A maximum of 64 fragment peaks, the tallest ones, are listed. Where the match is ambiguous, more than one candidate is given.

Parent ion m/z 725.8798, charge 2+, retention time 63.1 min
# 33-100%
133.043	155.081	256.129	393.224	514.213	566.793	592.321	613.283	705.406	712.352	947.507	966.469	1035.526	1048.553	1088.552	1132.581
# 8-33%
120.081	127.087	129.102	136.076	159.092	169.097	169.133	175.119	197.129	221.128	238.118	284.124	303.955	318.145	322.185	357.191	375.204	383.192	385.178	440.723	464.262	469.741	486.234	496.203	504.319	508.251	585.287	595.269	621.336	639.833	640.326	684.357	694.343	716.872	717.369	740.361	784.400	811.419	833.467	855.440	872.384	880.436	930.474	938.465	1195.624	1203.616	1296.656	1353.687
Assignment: PGTFTNQIQAAFR (very strong)
Modifications: none; Molecular formula: C65H99N19O19; Precursor mass error: +5.9 ppm; Matched intensity: 40%; Cleavages seen: 12 of 12; Protein: Small ribosomal subunit protein uS2 (RPSA, P08865); Protein positions: 105-117; Organism: Homo sapiens; Measured neutral mass: 1449.745 Da; Order not fixed by the main ion series: none
Peak labels: 175.119 = y1 | 322.185 = y2 | 393.224 = y3 | 464.262 = y4 | 592.321 = y5 | 705.406 = y6 | 833.467 = y7 | 947.507 = y8 | 1048.553 = y9 | 1195.624 = y10 | 1296.656 = y11 | 1353.687 = y12 | 155.081 = b2 | 256.129 = b3 | 930.474 = y8-NH3 | 639.833 = y11-H2O^2 | 640.326 = y11-NH3^2 | 238.118 = b3-H2O | 486.234 = b5-H2O | 127.087 = a2 | 716.872 = prec-H2O^2 | 717.369 = prec-NH3^2 | 120.081 = immonium F

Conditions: Species sampled: Homo sapiens. Sample conditions: run type: blank. Protein cleavage by trypsin. Spectra were acquired by HCD fragmentation; the instrument was Q Exactive HF.